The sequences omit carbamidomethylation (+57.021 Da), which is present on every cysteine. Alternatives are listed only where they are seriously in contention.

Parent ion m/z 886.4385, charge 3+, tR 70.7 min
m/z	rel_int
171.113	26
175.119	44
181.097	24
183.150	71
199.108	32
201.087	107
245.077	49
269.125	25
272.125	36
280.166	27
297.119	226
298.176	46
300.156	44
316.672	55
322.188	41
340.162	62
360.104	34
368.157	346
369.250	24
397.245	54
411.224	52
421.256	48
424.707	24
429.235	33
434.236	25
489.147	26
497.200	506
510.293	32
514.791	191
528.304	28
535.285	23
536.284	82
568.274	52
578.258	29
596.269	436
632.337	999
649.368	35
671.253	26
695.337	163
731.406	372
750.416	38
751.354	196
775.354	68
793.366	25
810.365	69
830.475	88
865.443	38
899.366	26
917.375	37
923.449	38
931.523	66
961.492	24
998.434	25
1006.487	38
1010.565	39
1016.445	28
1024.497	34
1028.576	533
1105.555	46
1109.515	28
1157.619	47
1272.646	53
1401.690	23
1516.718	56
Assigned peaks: {"y6": 632.337, "y10": 1028.576, "b5-H2O": 497.200, "b6-H2O": 596.269, "y7": 731.406, "b4-H2O": 368.157, "b3-H2O": 297.119, "y10 2+": 514.791, "b7-H2O": 695.337, "AE internal": 201.087, "y8": 830.475, "b8-H2O": 810.365, "y9": 931.523, "y14": 1516.718, "y6 2+": 316.672, "PTVV internal": 397.245, "y12": 1272.646, "DE internal": 245.077, "y11": 1157.619, "PTV internal": 298.176, "y1": 175.119, "AEV internal": 300.156, "y10-H2O": 1010.565, "b9-H2O": 923.449, "AAE internal": 272.125, "DED internal": 360.104, "b10-H2O": 1024.497, "VDLT internal": 429.235, "PT internal": 199.108, "PTV-H2O internal": 280.166, "DEDE internal": 489.147, "PT-CO internal": 171.113, "y4": 434.236, "PT-H2O internal": 181.097, "y5": 535.285, "y13": 1401.690}
Peptide: Q[+0.9840]NAAEVVDLTVDEDEPTVVPTTSAR (confidence 75%); else QNAAEVVDLTVDEDEPTVVPTTSAR as its M+1 isotope (confidence 15%)

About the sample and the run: Species sampled: Homo sapiens. Experimental condition: strain: U2OS; material: cells; method: Q Exactive HF; fraction: F1. Protease used: trypsin. For these spectra the fragmentation method was HCD.